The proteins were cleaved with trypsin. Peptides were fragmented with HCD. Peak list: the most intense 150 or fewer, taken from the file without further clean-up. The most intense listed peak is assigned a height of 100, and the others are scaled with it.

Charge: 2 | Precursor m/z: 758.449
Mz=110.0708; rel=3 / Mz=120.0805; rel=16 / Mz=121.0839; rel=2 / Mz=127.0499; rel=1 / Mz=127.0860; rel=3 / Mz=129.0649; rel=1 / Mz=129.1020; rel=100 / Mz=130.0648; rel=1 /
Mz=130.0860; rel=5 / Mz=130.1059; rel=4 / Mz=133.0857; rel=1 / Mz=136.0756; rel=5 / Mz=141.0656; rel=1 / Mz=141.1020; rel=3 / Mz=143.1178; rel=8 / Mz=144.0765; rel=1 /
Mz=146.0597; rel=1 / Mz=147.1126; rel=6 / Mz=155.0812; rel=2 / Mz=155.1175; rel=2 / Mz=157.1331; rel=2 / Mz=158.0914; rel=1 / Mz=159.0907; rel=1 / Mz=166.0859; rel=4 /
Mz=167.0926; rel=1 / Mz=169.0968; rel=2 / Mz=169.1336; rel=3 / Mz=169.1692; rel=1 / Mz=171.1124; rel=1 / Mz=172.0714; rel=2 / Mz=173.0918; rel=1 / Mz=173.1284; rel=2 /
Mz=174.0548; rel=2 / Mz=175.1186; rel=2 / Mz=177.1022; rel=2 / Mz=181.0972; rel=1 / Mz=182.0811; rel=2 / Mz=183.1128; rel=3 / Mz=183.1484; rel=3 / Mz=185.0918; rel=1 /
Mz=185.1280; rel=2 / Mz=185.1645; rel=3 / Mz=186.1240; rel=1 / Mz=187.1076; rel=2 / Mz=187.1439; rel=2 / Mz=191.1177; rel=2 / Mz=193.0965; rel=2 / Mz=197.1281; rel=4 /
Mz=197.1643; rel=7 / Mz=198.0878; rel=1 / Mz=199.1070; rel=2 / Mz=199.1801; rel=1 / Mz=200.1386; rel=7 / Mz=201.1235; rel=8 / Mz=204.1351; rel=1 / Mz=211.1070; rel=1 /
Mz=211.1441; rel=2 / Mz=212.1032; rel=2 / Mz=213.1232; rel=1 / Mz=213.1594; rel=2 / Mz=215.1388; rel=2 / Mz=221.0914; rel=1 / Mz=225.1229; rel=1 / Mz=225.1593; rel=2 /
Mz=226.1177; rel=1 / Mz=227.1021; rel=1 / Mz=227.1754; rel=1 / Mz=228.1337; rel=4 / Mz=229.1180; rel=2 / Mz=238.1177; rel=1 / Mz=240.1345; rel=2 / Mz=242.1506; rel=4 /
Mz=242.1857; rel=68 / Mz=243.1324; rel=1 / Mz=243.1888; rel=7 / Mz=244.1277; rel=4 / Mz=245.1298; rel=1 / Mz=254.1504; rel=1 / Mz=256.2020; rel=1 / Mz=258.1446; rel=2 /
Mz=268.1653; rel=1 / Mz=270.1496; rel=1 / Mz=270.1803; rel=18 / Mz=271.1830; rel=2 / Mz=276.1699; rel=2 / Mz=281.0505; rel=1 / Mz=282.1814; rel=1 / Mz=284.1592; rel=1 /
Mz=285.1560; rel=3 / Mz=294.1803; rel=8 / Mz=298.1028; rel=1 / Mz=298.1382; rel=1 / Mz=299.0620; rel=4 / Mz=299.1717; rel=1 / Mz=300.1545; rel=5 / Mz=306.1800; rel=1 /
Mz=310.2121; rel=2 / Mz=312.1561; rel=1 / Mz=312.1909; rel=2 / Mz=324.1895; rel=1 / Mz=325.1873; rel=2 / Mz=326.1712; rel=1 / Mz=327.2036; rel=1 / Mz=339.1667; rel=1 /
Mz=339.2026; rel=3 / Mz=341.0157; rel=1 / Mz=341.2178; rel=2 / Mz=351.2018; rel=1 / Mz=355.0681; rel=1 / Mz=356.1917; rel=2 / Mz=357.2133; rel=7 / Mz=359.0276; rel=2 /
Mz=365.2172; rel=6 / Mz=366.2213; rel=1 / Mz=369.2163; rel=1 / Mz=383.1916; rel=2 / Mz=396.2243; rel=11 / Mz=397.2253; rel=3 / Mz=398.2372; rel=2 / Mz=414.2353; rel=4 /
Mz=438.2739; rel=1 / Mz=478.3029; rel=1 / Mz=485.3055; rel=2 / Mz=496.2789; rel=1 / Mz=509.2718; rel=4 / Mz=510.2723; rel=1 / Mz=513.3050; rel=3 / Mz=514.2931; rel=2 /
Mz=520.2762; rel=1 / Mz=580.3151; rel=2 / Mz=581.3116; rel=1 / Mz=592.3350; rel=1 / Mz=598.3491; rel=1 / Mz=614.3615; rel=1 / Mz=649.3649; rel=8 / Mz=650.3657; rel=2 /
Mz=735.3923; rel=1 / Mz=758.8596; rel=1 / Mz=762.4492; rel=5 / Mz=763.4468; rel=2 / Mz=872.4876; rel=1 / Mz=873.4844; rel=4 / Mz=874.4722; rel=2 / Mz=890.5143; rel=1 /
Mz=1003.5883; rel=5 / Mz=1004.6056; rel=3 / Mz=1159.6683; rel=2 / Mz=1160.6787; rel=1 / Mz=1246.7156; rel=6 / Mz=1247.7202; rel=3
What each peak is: [(120.0805, "immonium F"), (121.0839, "immonium F isotope"), (129.1020, "a1"), (130.0860, "y1-NH3"), (130.1059, "a1 isotope"), (143.1178, "internal-LG-CO"), (144.0765, "internal-GN-CO"), (147.1126, "y1"), (157.1331, "internal-IA-CO"), (171.1124, "internal-LG"), (172.0714, "internal-GN"), (173.1284, "internal-IS-CO"), (183.1128, "internal-IS-H2O"), (185.1280, "internal-IA"), (185.1645, "internal-VL-CO"), (200.1386, "internal-NI-CO"), (201.1235, "internal-IS"), (213.1594, "internal-VL"), (226.1177, "internal-SGV-H2O"), (228.1337, "internal-NI"), (240.1345, "internal-ISG-H2O"), (242.1506, "internal-LQ"), (242.1857, "a2"), (243.1888, "a2 isotope"), (244.1277, "internal-SGV"), (245.1298, "internal-SGV isotope"), (258.1446, "internal-ISG"), (270.1803, "b2"), (271.1830, "b2 isotope"), (276.1699, "y2-H2O"), (285.1560, "internal-LGN"), (294.1803, "y2"), (299.1717, "internal-QLG"), (339.2026, "b3-H2O"), (341.2178, "internal-VLQ"), (356.1917, "internal-GNIA"), (357.2133, "b3"), (365.2172, "y3"), (366.2213, "y3 isotope"), (396.2243, "b4-H2O"), (397.2253, "b4-H2O isotope"), (398.2372, "internal-GVLQ"), (414.2353, "b4"), (478.3029, "y4"), (485.3055, "a5"), (513.3050, "b5"), (592.3350, "y5"), (649.3649, "y6"), (650.3657, "y6 isotope"), (762.4492, "y7"), (763.4468, "y7 isotope"), (873.4844, "y8-NH3"), (890.5143, "y8"), (1003.5883, "y9"), (1159.6683, "y11"), (1160.6787, "y11 isotope"), (1246.7156, "y12"), (1247.7202, "y12 isotope")]
Ranking:
#1 [+57.0215]-VISGVLQLGNIAFK: 70%
#2 other: 30%
Neutral mass: 1514.883 Da